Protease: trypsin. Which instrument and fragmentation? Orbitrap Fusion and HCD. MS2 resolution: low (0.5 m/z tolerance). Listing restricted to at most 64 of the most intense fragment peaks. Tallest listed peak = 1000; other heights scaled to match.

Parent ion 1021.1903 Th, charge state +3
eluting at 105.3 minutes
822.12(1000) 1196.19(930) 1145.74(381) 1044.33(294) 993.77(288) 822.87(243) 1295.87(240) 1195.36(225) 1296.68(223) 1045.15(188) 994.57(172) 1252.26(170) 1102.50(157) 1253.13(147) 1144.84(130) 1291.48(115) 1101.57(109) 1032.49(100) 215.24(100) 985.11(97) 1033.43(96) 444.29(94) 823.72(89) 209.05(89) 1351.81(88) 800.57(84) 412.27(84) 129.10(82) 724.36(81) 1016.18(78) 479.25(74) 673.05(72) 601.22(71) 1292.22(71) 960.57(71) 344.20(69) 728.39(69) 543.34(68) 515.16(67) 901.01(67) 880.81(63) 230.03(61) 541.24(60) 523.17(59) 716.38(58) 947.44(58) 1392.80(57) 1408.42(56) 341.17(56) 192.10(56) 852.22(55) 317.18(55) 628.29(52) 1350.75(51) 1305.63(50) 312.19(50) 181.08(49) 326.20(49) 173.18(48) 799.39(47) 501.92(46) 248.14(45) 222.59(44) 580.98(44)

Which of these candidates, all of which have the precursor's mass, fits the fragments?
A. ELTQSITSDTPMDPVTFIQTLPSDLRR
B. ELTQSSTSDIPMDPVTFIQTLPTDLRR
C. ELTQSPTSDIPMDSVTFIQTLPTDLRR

Select A (ELTQSITSDTPMDPVTFIQTLPSDLRR).

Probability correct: 0.99
What each peak is: y14(2+) (822.12) | y18(2+) or b19-H2O(2+) (1044.33) | y17(2+) (993.77) | y23(2+) (1295.87) | y21(2+) (1195.36) | y22(2+) or b23(2+) (1252.26) | y20(2+) (1144.84) | y19(2+) (1101.57) | a2 (215.24) | y3 (444.29) | y12(2+) (724.36) | b3 (344.20) | y9(2+) (543.34) | a9 (947.44) | y5-H2O (628.29) | y24-H2O(2+) (1350.75) | b3-H2O (326.20) | b15-H2O(2+) (799.39) | y3(2+) (222.59)